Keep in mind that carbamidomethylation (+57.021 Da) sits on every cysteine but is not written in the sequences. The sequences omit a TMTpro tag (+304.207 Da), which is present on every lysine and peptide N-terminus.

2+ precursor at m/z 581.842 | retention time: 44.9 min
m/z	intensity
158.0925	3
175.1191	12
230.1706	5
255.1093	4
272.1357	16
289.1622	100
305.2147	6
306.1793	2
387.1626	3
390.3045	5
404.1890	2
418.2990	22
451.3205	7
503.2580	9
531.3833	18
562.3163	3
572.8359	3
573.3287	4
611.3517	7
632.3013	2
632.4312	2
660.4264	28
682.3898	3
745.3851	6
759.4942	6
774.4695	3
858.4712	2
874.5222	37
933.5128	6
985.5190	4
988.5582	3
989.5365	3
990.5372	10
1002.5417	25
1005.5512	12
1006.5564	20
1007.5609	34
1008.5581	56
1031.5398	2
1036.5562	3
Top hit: LLEVDNR
Probability correct: 0.99
Alternatives: nothing close
Formula: C44[13C]7H88N12[15N]2O16
Monoisotopic mass: 1161.6678 Da
Precursor neutral mass: 1161.669 Da
Stretches of unproven order: none
Peak identities:
158.0925	3	y1-NH3
175.1191	12	y1
230.1706	5	?
255.1093	4	?
272.1357	16	y2-NH3
289.1622	100	y2
305.2147	6	cleaved tag
306.1793	2	?
387.1626	3	y3-NH3
390.3045	5	a1
404.1890	2	y3
418.2990	22	b1
451.3205	7	?
503.2580	9	y4
531.3833	18	b2
562.3163	3	?
572.8359	3	prec-H2O++
573.3287	4	prec-NH3++
611.3517	7	?
632.3013	2	y5
632.4312	2	a3
660.4264	28	b3
682.3898	3	?
745.3851	6	y6
759.4942	6	b4
774.4695	3	?
858.4712	2	?
874.5222	37	b5
933.5128	6	?
985.5190	4	?
988.5582	3	b6
989.5365	3	?
990.5372	10	?
1002.5417	25	?
1005.5512	12	?
1006.5564	20	?
1007.5609	34	?
1008.5581	56	?
1031.5398	2	?
1036.5562	3	?

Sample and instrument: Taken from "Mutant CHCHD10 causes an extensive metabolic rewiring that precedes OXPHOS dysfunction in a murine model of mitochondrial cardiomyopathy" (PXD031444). Sample source (organism): Mus musculus. The sample: material: heart. Cleavage enzyme: trypsin. Instrument: Orbitrap Fusion Lumos; fragmentation: HCD.